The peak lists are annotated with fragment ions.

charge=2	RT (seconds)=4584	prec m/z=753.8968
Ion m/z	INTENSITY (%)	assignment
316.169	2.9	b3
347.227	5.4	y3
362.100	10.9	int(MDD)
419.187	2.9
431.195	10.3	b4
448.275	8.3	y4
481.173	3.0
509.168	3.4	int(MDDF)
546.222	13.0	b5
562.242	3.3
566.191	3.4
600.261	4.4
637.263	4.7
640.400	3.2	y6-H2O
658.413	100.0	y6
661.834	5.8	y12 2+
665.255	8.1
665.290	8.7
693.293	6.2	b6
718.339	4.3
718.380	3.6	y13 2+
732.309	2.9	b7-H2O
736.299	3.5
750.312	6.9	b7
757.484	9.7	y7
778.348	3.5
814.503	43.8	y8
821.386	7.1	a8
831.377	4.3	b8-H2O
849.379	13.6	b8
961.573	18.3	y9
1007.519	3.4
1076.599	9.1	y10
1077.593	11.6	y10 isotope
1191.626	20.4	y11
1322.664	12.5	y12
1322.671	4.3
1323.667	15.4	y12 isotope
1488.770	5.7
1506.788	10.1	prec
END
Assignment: ALMDDFGVPITSLK (high, 99%)
Formula: C68H111N15O21S | Bonds covered: 10 of 13 | Source protein: Outer membrane transport energization protein ExbD (Fjoh_0492, A5FMP3) | Peptide ends: one end was not made by the enzyme | Order not fixed by the main ion series: P9-I10, S12-K14

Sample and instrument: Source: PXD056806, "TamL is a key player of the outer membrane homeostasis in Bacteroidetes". The sample is from Flavobacterium johnsoniae. Recorded for this sample: medium: CYE medium. Digestion protease: trypsin. Acquisition instrument: timsTOF Pro.